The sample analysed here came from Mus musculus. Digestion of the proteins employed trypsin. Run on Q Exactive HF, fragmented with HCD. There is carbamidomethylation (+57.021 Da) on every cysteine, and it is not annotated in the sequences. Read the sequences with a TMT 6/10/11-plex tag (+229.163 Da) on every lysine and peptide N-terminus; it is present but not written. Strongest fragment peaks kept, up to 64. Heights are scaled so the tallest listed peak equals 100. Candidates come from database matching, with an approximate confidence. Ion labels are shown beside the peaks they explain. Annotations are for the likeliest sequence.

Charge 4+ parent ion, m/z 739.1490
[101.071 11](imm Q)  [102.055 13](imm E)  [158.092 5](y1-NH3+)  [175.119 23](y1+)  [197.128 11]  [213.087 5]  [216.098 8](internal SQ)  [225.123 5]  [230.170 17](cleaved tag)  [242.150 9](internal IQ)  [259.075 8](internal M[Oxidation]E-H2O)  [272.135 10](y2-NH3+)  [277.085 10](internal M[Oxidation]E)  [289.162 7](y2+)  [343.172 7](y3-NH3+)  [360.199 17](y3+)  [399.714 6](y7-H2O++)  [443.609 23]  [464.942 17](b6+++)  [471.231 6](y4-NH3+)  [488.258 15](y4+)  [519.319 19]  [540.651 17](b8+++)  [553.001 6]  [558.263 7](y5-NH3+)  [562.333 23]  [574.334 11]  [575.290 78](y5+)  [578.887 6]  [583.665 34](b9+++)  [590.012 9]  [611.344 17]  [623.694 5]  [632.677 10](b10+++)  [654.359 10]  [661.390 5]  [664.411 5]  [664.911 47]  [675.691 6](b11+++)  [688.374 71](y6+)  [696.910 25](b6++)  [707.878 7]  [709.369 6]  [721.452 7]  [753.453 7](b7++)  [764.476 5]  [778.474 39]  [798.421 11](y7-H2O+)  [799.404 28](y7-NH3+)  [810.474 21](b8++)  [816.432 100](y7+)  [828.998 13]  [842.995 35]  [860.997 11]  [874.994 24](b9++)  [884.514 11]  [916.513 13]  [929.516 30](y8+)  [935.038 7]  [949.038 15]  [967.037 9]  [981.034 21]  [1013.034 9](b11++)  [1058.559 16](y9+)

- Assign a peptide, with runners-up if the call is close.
  KKM[Oxidation]EGDLNEM[Oxidation]EIQLSQANR
Confidence: confident, 99%

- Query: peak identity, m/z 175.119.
  m/z 175.119, ion y1+, the last residue (R), charge 1+.